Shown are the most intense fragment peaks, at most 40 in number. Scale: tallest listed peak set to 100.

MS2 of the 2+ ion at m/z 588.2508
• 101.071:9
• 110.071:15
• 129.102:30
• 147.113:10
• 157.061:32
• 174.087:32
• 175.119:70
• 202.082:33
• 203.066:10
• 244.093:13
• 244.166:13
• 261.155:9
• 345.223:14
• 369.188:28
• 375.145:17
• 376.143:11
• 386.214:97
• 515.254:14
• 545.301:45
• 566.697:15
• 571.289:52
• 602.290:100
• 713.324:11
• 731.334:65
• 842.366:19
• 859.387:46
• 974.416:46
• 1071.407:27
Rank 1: NSDQESEPNR
Match probability: 99%
Also possible: n/a
Formula: C44H70N16O22
Calculated mass: 1174.4851 Da
Share of listed intensity explained: 67%
Cleavages seen: 7 of 9
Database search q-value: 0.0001
Order not fixed by the main ion series: N1-S2, P8-N9
Peaks accounted for: y5 602.290 | y3 386.214 | y1 175.119 | y6 731.334 | y7 859.387 | y8 974.416 | b2 202.082 | a2 174.087 | y3-NH3 369.188 | y7-NH3 842.366 | y4 515.254 | int DQ 244.093 | y6-H2O 713.324 | int SD 203.066 | imm. Q 101.071

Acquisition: The enzyme used for digestion was trypsin. Which instrument? Q Exactive.